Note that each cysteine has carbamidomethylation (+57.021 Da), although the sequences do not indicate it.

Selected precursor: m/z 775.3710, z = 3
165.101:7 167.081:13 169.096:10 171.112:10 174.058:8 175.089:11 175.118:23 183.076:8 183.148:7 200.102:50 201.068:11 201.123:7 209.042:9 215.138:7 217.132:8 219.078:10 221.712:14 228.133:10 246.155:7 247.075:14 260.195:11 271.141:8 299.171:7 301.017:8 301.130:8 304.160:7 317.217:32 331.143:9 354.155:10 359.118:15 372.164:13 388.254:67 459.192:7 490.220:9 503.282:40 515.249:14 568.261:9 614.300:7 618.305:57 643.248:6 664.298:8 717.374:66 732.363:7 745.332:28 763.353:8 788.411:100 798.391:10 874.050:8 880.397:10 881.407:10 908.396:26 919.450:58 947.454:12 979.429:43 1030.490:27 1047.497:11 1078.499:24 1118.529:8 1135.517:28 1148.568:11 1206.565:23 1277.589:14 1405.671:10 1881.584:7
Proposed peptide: MDTFIHYAVGAAQMAVDDAGLK, probability 99%
Chemical formula: C102H158N26O32S2
Calculated mass: 2323.0977 Da
Error: -2.8 ppm
Bonds covered: 16 of 21
Source protein: 3-oxoacyl-[acyl-carrier-protein] synthase 2 (fabF, A0A0K2G906)
Precursor neutral mass: 2323.091 Da
Order not shown by the fragments: M1-D2, T3-H6, L21-K22
Annotation:
165.101 7 unknown
167.081 13 unknown
169.096 10 unknown
171.112 10 internal AV
174.058 8 unknown
175.089 11 unknown
175.118 23 unknown
183.076 8 unknown
183.148 7 unknown
200.102 50 internal AQ
201.068 11 unknown
201.123 7 unknown
209.042 9 unknown
215.138 7 unknown
217.132 8 unknown
219.078 10 a2
221.712 14 unknown
228.133 10 internal AVG
246.155 7 unknown
247.075 14 b2
260.195 11 y2
271.141 8 internal AAQ
299.171 7 internal AVGA
301.017 8 unknown
301.130 8 internal HY
304.160 7 unknown
317.217 32 y3
331.143 9 internal AQM
354.155 10 unknown
359.118 15 internal DDAG
372.164 13 internal HYA
388.254 67 y4
459.192 7 unknown
490.220 9 b8++
503.282 40 y5
515.249 14 y10-H2O++
568.261 9 b10++
614.300 7 unknown
618.305 57 y6
643.248 6 unknown
664.298 8 unknown
717.374 66 y7
732.363 7 unknown
745.332 28 b6
763.353 8 unknown
788.411 100 y8
798.391 10 unknown
874.050 8 unknown
880.397 10 a7
881.407 10 a7 iso1
908.396 26 b7
919.450 58 y9
947.454 12 unknown
979.429 43 b8
1030.490 27 y10-NH3
1047.497 11 y10
1078.499 24 b9
1118.529 8 y11
1135.517 28 b10
1148.568 11 unknown
1206.565 23 b11
1277.589 14 b12
1405.671 10 b13
1881.584 7 unknown

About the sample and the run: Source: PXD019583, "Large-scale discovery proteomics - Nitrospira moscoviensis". Sample species: Nitrospira moscoviensis. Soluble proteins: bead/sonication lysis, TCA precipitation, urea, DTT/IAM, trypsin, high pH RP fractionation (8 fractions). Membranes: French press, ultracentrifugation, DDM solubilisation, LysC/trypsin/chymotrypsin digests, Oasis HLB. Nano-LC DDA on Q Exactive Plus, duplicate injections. Conditions of this sample: run type: fraction series; strain: M-1; genome: NZ_CP011801.1; material: cells; medium: NOB mineral salts medium with nitrite; setting: membrane bioreactor, steady state; extract: soluble protein fraction, high pH reversed-phase fractionated; fraction: high pH fraction 7. The proteins had been digested by trypsin.